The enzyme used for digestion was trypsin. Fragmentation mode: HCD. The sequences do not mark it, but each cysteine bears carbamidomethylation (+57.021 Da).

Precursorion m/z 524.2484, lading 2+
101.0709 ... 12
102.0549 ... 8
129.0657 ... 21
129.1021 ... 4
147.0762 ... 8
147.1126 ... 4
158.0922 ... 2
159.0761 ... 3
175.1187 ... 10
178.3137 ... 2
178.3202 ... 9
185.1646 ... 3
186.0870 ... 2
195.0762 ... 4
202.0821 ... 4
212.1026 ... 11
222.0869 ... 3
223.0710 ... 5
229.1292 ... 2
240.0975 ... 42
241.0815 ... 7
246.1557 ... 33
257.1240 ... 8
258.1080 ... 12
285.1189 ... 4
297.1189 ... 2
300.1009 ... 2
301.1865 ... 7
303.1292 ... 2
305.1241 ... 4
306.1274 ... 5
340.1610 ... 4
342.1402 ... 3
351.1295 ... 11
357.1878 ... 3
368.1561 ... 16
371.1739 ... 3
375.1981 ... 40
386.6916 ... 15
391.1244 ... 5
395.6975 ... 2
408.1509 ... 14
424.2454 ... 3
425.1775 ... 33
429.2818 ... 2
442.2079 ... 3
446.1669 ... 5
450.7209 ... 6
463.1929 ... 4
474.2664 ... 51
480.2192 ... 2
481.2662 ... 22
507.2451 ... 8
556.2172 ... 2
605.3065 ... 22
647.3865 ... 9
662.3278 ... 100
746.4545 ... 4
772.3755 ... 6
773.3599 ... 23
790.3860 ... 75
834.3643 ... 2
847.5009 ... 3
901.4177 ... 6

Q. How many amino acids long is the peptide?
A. Residues: 9.

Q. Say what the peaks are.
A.
662.3278	y6+
790.3860	y7+
474.2664	y4+
240.0975	b2-H2O+
375.1981	y3+
246.1557	y2+
425.1775	b4-H2O+
773.3599	y7-NH3+
605.3065	y5+
368.1561	b3-H2O+
386.6916	y7-H2O++
101.0709	Imm-Q
258.1080	b2+
175.1187	y1+
102.0549	a1+
257.1240	internal-QQ
241.0815	b2-NH3+
901.4177	y8-NH3+
772.3755	y7-H2O+
450.7209	y8-H2O++
357.1878	y3-H2O+
229.1292	y2-NH3+
556.2172	b5-H2O+
186.0870	internal-QG
158.0922	y1-NH3+
395.6975	y7++

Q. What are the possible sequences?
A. EQQGMVEAR (99%)

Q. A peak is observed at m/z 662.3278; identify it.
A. m/z 662.3278 corresponds to y6+, i.e. the last 6 residues (GMVEAR), charge 1+.

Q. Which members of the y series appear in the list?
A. y1, y2, y3, y4, y5, y6 and y7.